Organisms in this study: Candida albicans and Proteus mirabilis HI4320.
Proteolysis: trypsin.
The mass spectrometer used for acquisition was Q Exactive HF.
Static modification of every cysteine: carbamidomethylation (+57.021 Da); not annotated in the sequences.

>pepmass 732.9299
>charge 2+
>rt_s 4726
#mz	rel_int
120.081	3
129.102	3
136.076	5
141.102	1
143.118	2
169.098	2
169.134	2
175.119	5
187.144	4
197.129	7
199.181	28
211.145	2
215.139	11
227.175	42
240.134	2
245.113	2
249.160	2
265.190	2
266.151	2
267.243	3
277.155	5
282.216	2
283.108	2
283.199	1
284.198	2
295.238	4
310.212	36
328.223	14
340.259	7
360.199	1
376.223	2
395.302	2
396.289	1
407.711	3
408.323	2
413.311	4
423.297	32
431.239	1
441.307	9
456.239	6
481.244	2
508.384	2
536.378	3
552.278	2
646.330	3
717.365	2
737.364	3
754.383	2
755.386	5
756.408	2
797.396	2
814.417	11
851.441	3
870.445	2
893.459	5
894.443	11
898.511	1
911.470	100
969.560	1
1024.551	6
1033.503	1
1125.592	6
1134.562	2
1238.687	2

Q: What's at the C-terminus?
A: Residue: arginine (R).

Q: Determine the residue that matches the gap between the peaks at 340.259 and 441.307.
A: The gap is 101.048, which matches threonine (T), residue mass 101.048.

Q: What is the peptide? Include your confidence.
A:
#1 ILLTIPPASQAGQR [99%]

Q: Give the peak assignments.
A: 141.102: int. PA-CO, 169.098: int. PA, 175.119: y1, 187.144: int. LT-CO, 197.129: int. LT-H2O, 199.181: a2, 211.145: int. IP, 215.139: int. LT, 227.175: b2, 266.151: int. PPA, 310.212: int. LLT-H2O, 328.223: int. LLT, 340.259: b3, 360.199: y3, 407.711: y8(2+), 413.311: a4, 423.297: b4-H2O, 431.239: y4, 441.307: b4, 456.239: y9(2+), 481.244: int. PPASQ, 536.378: b5-H2O, 552.278: int. PPASQA, 646.330: y6, 717.365: y7, 797.396: y8-NH3, 814.417: y8, 893.459: y9-H2O, 894.443: y9-NH3, 911.470: y9, 1024.551: y10, 1125.592: y11, 1238.687: y12

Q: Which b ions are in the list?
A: b2, b3 and b4.

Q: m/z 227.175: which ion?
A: Peak m/z 227.175 -> b2: the first 2 residues (IL), charge 1+.